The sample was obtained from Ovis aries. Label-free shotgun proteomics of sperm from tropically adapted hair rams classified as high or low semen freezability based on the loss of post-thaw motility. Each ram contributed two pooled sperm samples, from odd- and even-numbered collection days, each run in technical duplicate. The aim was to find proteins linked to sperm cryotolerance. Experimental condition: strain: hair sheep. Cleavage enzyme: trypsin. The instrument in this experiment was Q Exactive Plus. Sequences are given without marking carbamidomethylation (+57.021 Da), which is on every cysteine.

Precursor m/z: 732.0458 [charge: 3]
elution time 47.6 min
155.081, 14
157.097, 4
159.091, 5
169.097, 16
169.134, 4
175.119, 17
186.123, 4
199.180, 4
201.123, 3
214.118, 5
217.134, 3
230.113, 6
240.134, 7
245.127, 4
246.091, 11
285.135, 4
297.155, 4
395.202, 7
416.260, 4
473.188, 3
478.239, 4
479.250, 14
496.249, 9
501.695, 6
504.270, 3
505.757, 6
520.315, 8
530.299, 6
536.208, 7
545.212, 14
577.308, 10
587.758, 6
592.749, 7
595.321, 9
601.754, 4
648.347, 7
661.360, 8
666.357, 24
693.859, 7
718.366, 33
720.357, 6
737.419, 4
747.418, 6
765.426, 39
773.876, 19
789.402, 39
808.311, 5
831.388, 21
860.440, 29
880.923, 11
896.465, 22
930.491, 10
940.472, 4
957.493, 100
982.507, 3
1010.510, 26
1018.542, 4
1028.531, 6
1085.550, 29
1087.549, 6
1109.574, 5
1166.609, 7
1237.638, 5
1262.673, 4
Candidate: SGLHTVAVMNVGAPAAGMNAAVR
Match probability: 0.99
Alternatives: nothing close
PTMs: none
Error: +0.4 ppm
Intensity explained: 73%
Bonds covered: 16 of 22
Precursor neutral mass: 2193.116 Da
Order not fixed by the main ion series: S1-H4, G17-M18, A20-V22
Peaks accounted for: {"y1": 175.119, "y4": 416.260, "y5": 530.299, "y7": 718.366, "y8": 789.402, "y9": 860.440, "y10": 957.493, "y10²⁺": 479.250, "y11": 1028.531, "y12": 1085.550, "b4": 395.202, "b5": 496.249, "b6": 595.321, "b7": 666.357, "b8": 765.426, "b9": 896.465, "b10": 1010.510, "b10²⁺": 505.757, "b11": 1109.574, "b12": 1166.609, "b13": 1237.638, "y10-NH3": 940.472, "b3-H2O": 240.134, "b5-H2O": 478.239, "b6-H2O": 577.308, "b7-H2O": 648.347, "b8-H2O": 747.418, "b19-H2O²⁺": 880.923, "a10": 982.507, "internal-VG": 157.097, "internal-AP": 169.097, "internal-NV-CO": 186.123, "internal-TV": 201.123, "internal-NV": 214.118, "internal-MN": 246.091, "internal-GAPA": 297.155}